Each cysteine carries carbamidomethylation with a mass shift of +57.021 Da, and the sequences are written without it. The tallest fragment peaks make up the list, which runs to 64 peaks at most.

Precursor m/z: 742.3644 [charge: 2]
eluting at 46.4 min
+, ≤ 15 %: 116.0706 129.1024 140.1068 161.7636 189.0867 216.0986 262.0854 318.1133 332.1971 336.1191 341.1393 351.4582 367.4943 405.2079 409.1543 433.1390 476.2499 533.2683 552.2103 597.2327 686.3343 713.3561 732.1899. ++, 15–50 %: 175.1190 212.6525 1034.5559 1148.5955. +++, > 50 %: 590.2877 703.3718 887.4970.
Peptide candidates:
1. STM(+15.99)NFK(+56.03)IGGATER | 90%
Mods: oxidation on M3 and propionylation on K6
Calculated monoisotopic mass: 1482.7137 Da
Intensity explained: 82%
Bond coverage: 10 of 12
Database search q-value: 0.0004
Taxon: Mus musculus
Measured neutral mass: 1482.714 Da
Explained peaks: {"y1": 175.1190, "b2": 189.0867, "internal-M(+15.99)N": 262.0854, "b3-H2O": 318.1133, "internal-FK(+56.03)": 332.1971, "b3": 336.1191, "y3": 405.2079, "internal-M(+15.99)NF": 409.1543, "b4-NH3": 433.1390, "y4": 476.2499, "y5": 533.2683, "y6": 590.2877, "b5": 597.2327, "y7-NH3": 686.3343, "y7": 703.3718, "y8": 887.4970, "y9": 1034.5559, "y10": 1148.5955}

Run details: In terms of species, the sample is from Mus musculus. Enzymatic digestion was performed using trypsin. Spectra from Q Exactive HF.